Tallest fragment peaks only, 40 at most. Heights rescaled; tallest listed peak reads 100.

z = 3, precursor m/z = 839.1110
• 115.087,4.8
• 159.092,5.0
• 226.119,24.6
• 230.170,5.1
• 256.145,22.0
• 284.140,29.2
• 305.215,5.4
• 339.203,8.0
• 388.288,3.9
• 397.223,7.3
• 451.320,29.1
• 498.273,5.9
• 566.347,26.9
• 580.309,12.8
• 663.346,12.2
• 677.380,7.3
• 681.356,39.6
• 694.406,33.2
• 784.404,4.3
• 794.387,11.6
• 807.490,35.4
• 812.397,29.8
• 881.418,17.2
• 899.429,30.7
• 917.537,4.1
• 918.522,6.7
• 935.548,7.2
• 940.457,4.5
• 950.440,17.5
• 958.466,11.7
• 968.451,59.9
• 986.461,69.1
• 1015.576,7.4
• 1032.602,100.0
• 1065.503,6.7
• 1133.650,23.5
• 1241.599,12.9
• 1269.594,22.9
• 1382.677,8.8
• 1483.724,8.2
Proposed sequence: (tmtpro)-GSMTMSSPWITPQLQDK(tmtpro), probability 0.99
Formula: C98[13C]14H181N23[15N]4O33S2 | Calculated monoisotopic mass: 2514.3108 Da | Mass error: +0.2 ppm | Intensity explained: 95% | Bond coverage: 13 of 16 | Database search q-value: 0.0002 | Protein match: Monofunctional C1-tetrahydrofolate synthase, mitochondrial (Mthfd1l, B2GUZ3) | Taxon: Rattus norvegicus
Fragment annotation: 159.092 imm(W), 226.119 internal PQ, 256.145 internal PW-CO, 284.140 internal PW, 305.215 whole tag, 339.203 internal PQL, 397.223 internal PWI, 451.320 y1, 498.273 internal PWIT, 566.347 y2, 580.309 b3, 663.346 b4-H2O, 677.380 y3-NH3, 681.356 b4, 694.406 y3, 784.404 a5, 794.387 b5-H2O, 807.490 y4, 812.397 b5, 881.418 b6-H2O, 899.429 b6, 917.537 y5-H2O, 918.522 y5-NH3, 935.548 y5, 958.466 a7, 968.451 b7-H2O, 986.461 b7, 1015.576 y6-NH3, 1032.602 y6, 1065.503 b8-H2O, 1133.650 y7, 1241.599 a9, 1269.594 b9, 1382.677 b10, 1483.724 b11

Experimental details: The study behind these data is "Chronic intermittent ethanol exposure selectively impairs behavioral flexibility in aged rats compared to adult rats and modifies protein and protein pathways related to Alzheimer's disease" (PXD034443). Organism: Rattus norvegicus. Conditions of this sample: material: hippocampus; time: young adult (8 weeks old at start); tmt mix: ethanol gavage and water gavage rats; fraction: 11. Peptides were produced with trypsin as the protease. For these measurements the instrument was Q Exactive HF.